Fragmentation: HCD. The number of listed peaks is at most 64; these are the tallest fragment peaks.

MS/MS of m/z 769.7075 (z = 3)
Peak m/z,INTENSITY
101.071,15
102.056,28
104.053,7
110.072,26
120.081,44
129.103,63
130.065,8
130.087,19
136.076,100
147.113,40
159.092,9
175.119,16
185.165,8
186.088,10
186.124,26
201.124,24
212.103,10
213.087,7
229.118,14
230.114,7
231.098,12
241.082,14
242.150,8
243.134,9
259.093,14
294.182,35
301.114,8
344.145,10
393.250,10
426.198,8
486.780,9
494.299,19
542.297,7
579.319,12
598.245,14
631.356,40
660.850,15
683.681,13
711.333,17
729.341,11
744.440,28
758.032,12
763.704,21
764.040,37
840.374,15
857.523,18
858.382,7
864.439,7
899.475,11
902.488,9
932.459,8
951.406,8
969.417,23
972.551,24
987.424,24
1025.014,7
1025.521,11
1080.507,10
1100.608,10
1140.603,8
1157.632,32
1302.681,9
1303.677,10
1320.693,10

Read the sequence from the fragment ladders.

A precursor at m/z 769.7075 with charge 3+ means a neutral mass of 2306.101 Da.

y ladder, starting at 19.018 for water plus a proton, read from the C-terminus:
y1 147.113: +128.095 = K
y2 294.182: +147.069 = F
y3 393.250: +99.068 = V
y4 494.299: +101.049 = T
y5 631.356: +137.057 = H
y6 744.440: +113.084 = L/I
y7 857.523: +113.083 = L/I
y8 972.551: +115.028 = D
y9 1100.608: +128.057 = Q
y10 1157.632: +57.024 = G
y11 1320.693: +163.061 = Y
Subtract the last y ion from the whole peptide (MH+): 986.41 = an unread stretch

b ions: N-terminus first, starting mass one proton (1.007):
b2 259.093: +258.086 = a mass that would fit E + E
b(n) 729.341: +470.248 = an unread stretch
b(n) 858.382: +129.041 = E
b(n) 987.424: +129.042 = E

Reading, N- to C-terminus: {258.086}{470.248}EEYGQDLLHTVFK (unresolved stretches are given as masses). Read L as L or I.

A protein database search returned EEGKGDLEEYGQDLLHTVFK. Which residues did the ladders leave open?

- EE: calculated 258.085, observed 258.086
- GKGDL: calculated 470.249, observed 470.248
The whole peptide comes to 2306.107 Da, against 2306.101 measured.

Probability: 99%
What each peak is:
imm. Q	101.071
a1	102.056
imm. H	110.072
imm. F	120.081
y1-H2O	129.103
y1-NH3	130.087
imm. Y	136.076
y1	147.113
internal GQ	186.088
internal GK	186.124
internal TV	201.124
internal DL	229.118
a2	231.098
b2-H2O	241.082
internal LE	243.134
b2	259.093
y2	294.182
internal GQD	301.114
y3	393.250
b4-H2O	426.198
y8++	486.780
y4	494.299
y9-NH3++	542.297
y10++	579.319
b6-H2O	598.245
y5	631.356
y11++	660.850
y18+++	683.681
b7-H2O	711.333
b7	729.341
y6	744.440
parent-H2O+++	763.704
parent-NH3+++	764.040
b8-H2O	840.374
y7	857.523
b8	858.382
y16++	932.459
b9-H2O	969.417
y8	972.551
b9	987.424
y18++	1025.014
y18++ isotope	1025.521
y9	1100.608
y10-NH3	1140.603
y10	1157.632
y11-H2O	1302.681
y11-NH3	1303.677
y11	1320.693